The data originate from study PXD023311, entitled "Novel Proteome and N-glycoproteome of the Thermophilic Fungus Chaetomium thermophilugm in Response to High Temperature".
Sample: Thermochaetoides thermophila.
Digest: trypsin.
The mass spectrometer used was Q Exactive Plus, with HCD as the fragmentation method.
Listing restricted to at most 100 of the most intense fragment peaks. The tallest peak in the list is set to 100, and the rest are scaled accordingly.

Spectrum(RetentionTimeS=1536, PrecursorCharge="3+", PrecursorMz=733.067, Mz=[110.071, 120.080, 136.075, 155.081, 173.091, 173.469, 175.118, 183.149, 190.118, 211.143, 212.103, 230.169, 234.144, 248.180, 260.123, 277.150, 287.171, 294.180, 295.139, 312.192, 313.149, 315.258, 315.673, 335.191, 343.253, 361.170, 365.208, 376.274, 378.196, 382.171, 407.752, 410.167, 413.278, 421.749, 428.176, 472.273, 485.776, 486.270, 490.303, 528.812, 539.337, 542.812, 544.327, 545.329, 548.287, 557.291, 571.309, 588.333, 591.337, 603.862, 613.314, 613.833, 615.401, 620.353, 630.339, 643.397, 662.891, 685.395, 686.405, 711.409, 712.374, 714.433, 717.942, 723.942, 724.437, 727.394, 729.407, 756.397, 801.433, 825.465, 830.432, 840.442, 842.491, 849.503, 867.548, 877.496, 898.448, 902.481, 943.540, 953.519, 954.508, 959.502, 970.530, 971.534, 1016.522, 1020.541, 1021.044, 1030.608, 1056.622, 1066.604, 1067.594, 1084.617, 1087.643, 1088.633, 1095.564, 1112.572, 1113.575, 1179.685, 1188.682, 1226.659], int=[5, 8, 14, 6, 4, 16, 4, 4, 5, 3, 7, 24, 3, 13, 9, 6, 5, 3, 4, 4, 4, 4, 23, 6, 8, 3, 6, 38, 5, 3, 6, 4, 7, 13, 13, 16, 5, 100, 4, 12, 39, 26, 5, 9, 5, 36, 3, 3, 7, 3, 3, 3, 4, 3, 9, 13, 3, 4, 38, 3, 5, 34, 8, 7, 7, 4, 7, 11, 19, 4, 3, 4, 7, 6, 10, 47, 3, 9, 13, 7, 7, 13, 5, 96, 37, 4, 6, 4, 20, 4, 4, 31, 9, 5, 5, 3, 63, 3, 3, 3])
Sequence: [TMT6plex]-REDVLEIPGGTDFYK[TMT6plex]
Confidence: almost certain
Modifications: a TMT 6/10/11-plex tag on the N-terminus and a TMT 6/10/11-plex tag on K15
Chemical formula: C94[13C]8H159N21[15N]2O30
Calculated mass: 2196.1832 Da
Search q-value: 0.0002
Fragment ions: 486.270 = b6²⁺, 971.534 = b6, 1113.575 = y8, 539.337 = y2, 686.405 = y3, 376.274 = y1, 1016.522 = y7, 557.291 = y8²⁺, 1084.617 = b7, 542.812 = b7²⁺, 230.169 = whole tag, 315.673 = b3²⁺, 1056.622 = a7, 801.433 = y4, 136.075 = imm. Y, 421.749 = b5²⁺, 943.540 = a6, 428.176 = PGGTD internal, 959.502 = y6, 756.397 = b12²⁺, 630.339 = b3, 902.481 = y5, 120.080 = imm. F, 842.491 = b5, 212.103 = PGG internal, 591.337 = b8²⁺, 954.508 = b6-NH3, 953.519 = b6-H2O, 729.407 = b4, 365.208 = b4²⁺, 335.191 = y3-NH3²⁺, 155.081 = PG internal, 712.374 = b4-NH3, 1095.564 = y8-H2O, 548.287 = y8-H2O²⁺, 1067.594 = b7-NH3, 727.394 = precursor-NH3³⁺, 183.149 = IP-CO internal, 313.149 = PGGT internal, 825.465 = b5-NH3, 1066.604 = b7-H2O, 211.143 = IP internal, 613.833 = y9²⁺, 613.314 = b3-NH3, 1226.659 = y9